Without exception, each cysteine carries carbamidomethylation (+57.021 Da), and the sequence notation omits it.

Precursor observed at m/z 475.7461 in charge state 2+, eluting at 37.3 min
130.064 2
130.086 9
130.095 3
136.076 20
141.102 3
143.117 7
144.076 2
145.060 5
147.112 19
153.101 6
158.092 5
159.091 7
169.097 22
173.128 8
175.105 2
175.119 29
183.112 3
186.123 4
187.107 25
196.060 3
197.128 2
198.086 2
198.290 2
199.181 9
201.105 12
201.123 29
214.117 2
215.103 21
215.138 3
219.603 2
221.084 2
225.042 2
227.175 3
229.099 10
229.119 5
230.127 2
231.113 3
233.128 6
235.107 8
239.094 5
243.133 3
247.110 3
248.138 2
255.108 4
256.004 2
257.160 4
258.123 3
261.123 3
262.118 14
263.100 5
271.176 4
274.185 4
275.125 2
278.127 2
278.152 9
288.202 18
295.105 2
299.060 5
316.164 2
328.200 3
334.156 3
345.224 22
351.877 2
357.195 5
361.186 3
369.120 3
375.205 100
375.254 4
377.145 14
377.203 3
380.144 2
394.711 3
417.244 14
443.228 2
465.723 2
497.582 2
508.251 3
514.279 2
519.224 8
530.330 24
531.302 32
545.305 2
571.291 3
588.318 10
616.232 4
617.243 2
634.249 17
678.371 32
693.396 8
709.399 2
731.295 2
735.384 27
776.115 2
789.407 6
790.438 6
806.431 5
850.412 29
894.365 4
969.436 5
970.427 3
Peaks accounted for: 175.12 -> y1, 274.19 -> y2, 345.22 -> y3, 531.30 -> y4, 678.37 -> y5, 806.43 -> y6, 145.06 -> b2, 158.09 -> y1-NH3, 257.16 -> y2-NH3, 328.20 -> y3-NH3, 514.28 -> y4-NH3, 789.41 -> y6-NH3, 255.11 -> b3-H2O, 159.09 -> imm W
Leading candidate: GSQFWAVR
Confidence: secure
Could also be: none
PTMs: none | Protein: Stromelysin-2 (Mmp10, O55123) | Location: 356-363 | Observed mass: 949.478 Da
Probably co-isolated: VDFNVPMK (2+), giving 147.11 -> y1, 215.10 -> b2, 278.15 -> y2, 375.21 -> y3, 588.32 -> y5, 735.38 -> y6, 850.41 -> y7

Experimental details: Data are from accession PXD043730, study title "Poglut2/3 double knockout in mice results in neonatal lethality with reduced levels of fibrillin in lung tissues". The biological source of the sample is Mus musculus. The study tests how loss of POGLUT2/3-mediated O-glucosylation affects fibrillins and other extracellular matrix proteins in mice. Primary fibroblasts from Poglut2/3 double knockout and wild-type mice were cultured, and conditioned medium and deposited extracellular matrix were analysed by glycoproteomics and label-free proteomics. The proteins underwent trypsin digestion. Acquisition: HCD on Q Exactive.